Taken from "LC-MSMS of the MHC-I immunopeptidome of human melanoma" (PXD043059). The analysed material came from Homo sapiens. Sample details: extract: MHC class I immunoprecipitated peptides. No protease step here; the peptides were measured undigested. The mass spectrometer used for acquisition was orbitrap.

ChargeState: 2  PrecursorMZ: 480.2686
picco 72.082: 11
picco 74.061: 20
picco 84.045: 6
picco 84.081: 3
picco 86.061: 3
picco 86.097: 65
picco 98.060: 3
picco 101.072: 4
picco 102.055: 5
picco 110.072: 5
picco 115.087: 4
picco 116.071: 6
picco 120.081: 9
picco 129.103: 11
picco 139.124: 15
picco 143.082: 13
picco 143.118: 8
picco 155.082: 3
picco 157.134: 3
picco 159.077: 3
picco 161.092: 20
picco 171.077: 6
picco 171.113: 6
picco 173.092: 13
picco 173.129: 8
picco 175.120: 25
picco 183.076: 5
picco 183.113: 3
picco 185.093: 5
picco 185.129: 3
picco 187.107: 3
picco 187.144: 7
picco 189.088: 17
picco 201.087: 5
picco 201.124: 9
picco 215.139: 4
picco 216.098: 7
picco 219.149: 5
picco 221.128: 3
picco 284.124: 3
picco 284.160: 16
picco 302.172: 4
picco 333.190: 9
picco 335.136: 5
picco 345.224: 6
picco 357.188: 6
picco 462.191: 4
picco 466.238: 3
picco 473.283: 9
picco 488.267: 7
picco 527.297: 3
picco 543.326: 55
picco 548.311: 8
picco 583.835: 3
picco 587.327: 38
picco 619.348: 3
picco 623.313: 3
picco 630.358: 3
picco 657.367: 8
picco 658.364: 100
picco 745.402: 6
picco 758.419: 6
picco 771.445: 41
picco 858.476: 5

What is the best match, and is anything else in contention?
TSIANQAVR
How sure: high, 99%

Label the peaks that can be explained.
imm(V)	72.082
a1	74.061
imm(Q-NH3)	84.045
imm(L/I)	86.097
imm(Q)	101.072
internal-AV-CO	143.118
internal-IA-CO	157.134
a2	161.092
b2-H2O	171.077
internal-AV	171.113
internal-SI-CO	173.129
y1	175.120
internal-SI-H2O	183.113
internal-IA	185.129
b2	189.088
internal-SI	201.124
b3-H2O	284.160
b3	302.172
y3	345.224
y4	473.283
y5	587.327
y6	658.364
y7	771.445
y8	858.476

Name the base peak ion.
It is y6 at m/z 658.364: the last 6 residues (ANQAVR), charge 1+.

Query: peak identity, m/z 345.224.
m/z 345.224 is labelled y3, which refers to the last 3 residues (AVR), charge 1+.

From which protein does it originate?
PDZ and LIM domain protein 2 (PDLIM2, Q96JY6), residues 291 to 299.